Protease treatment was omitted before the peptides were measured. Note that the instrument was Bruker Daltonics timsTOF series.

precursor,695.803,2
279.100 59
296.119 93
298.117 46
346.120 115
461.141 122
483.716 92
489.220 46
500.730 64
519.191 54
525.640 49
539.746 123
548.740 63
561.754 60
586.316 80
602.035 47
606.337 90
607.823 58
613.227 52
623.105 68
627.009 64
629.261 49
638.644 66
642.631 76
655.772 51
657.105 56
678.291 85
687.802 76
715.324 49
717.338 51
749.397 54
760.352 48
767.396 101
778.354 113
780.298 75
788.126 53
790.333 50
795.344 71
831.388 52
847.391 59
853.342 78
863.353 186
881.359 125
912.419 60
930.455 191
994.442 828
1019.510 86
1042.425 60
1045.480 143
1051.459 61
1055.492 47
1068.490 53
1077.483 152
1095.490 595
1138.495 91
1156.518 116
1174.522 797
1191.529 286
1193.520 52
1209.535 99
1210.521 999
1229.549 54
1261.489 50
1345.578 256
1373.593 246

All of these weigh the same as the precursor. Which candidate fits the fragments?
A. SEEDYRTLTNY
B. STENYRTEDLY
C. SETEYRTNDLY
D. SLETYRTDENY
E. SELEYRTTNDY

Choose A, SEEDYRTLTNY.

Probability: 99%
Fragment ions: {"279.100": "y_2-NH3", "296.119": "y_2", "346.120": "b_3", "461.141": "b_4", "489.220": "b_8-NH3(2+)", "539.746": "b_9-NH3(2+)", "749.397": "y_6-H2O", "767.396": "y_6", "780.298": "b_6", "863.353": "b_7-H2O", "881.359": "b_7", "912.419": "y_7-H2O", "930.455": "y_7", "994.442": "b_8", "1045.480": "y_8", "1077.483": "b_9-H2O", "1095.490": "b_9", "1156.518": "y_9-H2O", "1174.522": "y_9", "1191.529": "b_10-H2O", "1209.535": "b_10"}